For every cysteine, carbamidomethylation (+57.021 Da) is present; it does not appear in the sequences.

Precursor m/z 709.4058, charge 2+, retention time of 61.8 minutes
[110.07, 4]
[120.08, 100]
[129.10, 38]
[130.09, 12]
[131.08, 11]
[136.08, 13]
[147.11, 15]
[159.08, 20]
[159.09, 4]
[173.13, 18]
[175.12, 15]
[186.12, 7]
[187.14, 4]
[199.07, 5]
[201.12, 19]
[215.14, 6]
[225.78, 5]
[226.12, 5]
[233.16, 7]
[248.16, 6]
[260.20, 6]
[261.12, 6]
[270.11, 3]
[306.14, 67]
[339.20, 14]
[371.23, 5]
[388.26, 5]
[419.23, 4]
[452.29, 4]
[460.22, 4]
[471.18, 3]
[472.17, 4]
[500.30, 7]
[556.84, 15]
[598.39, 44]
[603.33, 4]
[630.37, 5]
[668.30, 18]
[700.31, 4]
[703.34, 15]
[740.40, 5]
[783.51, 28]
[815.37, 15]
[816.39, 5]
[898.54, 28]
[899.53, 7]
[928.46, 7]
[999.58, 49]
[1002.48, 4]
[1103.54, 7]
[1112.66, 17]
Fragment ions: y1 (147.11), y2 (260.20), y3 (388.26), y5 (598.39), y7 (783.51), y8 (898.54), y9 (999.58), y9^2 (500.30), y10 (1112.66), y10^2 (556.84), y11^2 (630.37), b2 (159.08), b3 (306.14), b4 (419.23), y1-H2O (129.10), y1-NH3 (130.09), y3-NH3 (371.23), a2 (131.08), internal GK (186.12), internal LT-CO (187.14), internal LT (215.14), internal PIQ (339.20), internal PIQL (452.29), immonium F (120.08)
Candidates, best first:
* TGFLTDGKPIQLK [99%]
Elemental formula: C65H108N16O19; Mass error: -0.4 ppm; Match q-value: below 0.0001; Protein match: Pyruvate kinase (LOC101250010, A0A3Q7FW96); Position in protein: 92-104; Protein's organism: Solanum lycopersicum; Neutral mass: 1416.797 Da

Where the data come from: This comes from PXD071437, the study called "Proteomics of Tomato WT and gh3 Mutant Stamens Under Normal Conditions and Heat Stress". The origin of the sample is Solanum lycopersicum. Proteolytic enzyme: trypsin. Spectra from Q Exactive.